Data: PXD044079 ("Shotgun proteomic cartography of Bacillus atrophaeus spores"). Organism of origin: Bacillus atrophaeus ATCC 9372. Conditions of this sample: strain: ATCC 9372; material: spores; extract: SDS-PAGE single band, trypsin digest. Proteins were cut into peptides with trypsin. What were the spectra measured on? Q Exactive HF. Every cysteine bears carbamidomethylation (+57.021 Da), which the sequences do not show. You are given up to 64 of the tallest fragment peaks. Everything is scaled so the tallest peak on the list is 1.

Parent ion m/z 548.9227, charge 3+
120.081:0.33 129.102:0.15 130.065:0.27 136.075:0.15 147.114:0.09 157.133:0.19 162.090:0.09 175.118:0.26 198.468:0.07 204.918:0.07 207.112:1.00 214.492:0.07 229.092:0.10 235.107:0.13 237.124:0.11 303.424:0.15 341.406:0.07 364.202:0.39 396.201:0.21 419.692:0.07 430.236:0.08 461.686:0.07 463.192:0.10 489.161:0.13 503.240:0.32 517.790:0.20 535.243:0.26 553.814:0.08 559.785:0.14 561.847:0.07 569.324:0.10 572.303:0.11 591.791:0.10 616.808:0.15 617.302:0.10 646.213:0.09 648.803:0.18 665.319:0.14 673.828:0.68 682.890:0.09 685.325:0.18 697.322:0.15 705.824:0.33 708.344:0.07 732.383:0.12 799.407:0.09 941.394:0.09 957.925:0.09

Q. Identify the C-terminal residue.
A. That is arginine (R).

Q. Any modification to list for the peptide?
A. Yes, the peptide is modified: oxidation on M8.

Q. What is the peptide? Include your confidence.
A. SFNNIYDM(+15.99)AQNRR
Certainty: 99%

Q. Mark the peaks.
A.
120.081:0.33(imm(F)) 129.102:0.15(unknown) 130.065:0.27(unknown) 136.075:0.15(imm(Y)) 147.114:0.09(unknown) 157.133:0.19(unknown) 162.090:0.09(unknown) 175.118:0.26(y1) 198.468:0.07(unknown) 204.918:0.07(unknown) 207.112:1.00(a2) 214.492:0.07(unknown) 229.092:0.10(unknown) 235.107:0.13(b2) 237.124:0.11(unknown) 303.424:0.15(unknown) 341.406:0.07(unknown) 364.202:0.39(y6-CH4SO 2+) 396.201:0.21(y6 2+) 419.692:0.07(unknown) 430.236:0.08(unknown) 461.686:0.07(unknown) 463.192:0.10(b4) 489.161:0.13(unknown) 503.240:0.32(unknown) 517.790:0.20(unknown) 535.243:0.26(y8 2+) 553.814:0.08(unknown) 559.785:0.14(y9-CH4SO 2+) 561.847:0.07(unknown) 569.324:0.10(unknown) 572.303:0.11(unknown) 591.791:0.10(y9 2+) 616.808:0.15(y10-CH4SO 2+) 617.302:0.10(unknown) 646.213:0.09(unknown) 648.803:0.18(y10 2+) 665.319:0.14(unknown) 673.828:0.68(y11-CH4SO 2+) 682.890:0.09(unknown) 685.325:0.18(unknown) 697.322:0.15(y11-NH3 2+) 705.824:0.33(y11 2+) 708.344:0.07(unknown) 732.383:0.12(unknown) 799.407:0.09(unknown) 941.394:0.09(unknown) 957.925:0.09(unknown)

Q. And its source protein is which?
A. Glutamate dehydrogenase (BATR1942_09360, A0ABM5LXZ8), residues 387 to 399.

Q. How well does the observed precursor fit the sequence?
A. The mass error is -0.7 ppm, as the calculated m/z is 548.9231.

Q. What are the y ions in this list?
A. y1, y6, y8, y9, y10 and y11.